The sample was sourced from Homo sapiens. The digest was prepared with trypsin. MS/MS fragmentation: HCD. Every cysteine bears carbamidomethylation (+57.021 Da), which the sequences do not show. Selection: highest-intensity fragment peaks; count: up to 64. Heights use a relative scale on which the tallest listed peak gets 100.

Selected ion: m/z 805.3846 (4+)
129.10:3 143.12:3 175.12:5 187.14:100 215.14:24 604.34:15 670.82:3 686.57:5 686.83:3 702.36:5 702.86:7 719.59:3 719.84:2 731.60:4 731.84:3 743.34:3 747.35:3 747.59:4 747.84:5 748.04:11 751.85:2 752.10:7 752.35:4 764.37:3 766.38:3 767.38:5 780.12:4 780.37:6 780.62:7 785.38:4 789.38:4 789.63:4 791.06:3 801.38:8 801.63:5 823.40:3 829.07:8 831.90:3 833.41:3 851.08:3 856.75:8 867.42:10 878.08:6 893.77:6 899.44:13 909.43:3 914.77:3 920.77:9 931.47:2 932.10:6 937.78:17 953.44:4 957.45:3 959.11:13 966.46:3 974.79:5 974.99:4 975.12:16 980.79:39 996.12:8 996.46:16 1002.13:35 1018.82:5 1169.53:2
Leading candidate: TLEDQM[Oxidation]NEHRSKAEETQRSVNDLTSQR
Reliability: 99%
Modified residues: oxidation on M6
Chemical formula: C127H212N44O52S
Mass error: +2.3 ppm
Source protein: Myosin-7 (MYH7, P12883)
Protein positions: 1251-1277
Neutral mass: 3217.509 Da
Residues the ladder does not order: T16-V20, N21-D22, L23-Q26
Identified fragments:
a2: 187.14
y25^3+: 1002.13
b2: 215.14
y5: 604.34
y24^3+: 959.11
y19^3+: 748.04
y15^2+: 867.42
y23^3+: 920.77
y21^3+: 829.07
y26^4+ iso2: 780.62
y25^4+ iso1: 752.10
y12^2+: 702.86
y26^4+ iso1: 780.37
y22^3+: 878.08
y13^2+: 767.38
y1: 175.12
y18^3+: 702.36
y26^4+: 780.12
precursor-64^4+ iso1: 789.63
y25^4+ iso2: 752.35
y17^2+: 974.99
precursor-64^4+: 789.38
y14-17^2+: 823.40
y20^3+: 791.06
b12^2+: 743.34
y7: 833.41
y14^2+: 831.90
y24^4+: 719.59
y25^4+: 751.85
y24^4+ iso1: 719.84
y16^2+: 931.47